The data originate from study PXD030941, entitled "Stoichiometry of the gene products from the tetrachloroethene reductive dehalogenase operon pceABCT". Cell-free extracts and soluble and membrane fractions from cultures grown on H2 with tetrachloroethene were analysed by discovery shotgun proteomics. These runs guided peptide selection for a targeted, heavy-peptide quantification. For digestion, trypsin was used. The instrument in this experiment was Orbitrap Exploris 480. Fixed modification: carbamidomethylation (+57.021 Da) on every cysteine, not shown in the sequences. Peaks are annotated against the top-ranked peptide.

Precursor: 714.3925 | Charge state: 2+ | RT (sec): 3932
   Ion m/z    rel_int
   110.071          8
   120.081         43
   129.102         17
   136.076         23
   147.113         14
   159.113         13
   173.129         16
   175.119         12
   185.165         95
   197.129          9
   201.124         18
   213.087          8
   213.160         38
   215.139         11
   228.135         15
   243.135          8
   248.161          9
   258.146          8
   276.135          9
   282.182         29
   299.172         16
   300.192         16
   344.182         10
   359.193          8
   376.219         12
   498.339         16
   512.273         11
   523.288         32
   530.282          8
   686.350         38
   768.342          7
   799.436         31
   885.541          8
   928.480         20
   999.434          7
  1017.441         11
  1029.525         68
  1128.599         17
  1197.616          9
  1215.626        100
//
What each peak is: 1215.626 (y10); 185.165 (a2); 1029.525 (y8); 120.081 (F immonium); 686.350 (y5); 213.160 (b2); 523.288 (y4); 799.436 (y6); 282.182 (b3-H2O); 136.076 (Y immonium); 928.480 (y7); 201.124 (IS internal); 129.102 (y1-H2O); 1128.599 (y9); 173.129 (IS-CO internal); 300.192 (b3); 147.113 (y1); 376.219 (y3); 215.139 (EL-CO internal); 344.182 (TEL internal); 276.135 (FQ internal); 1197.616 (y10-H2O); 248.161 (y2); 359.193 (y3-NH3); 243.135 (EL internal)
Candidates, best first:
1) VISVTELYFQTK (99%)
Modifications: none
Precursor neutral mass: 1426.770 Da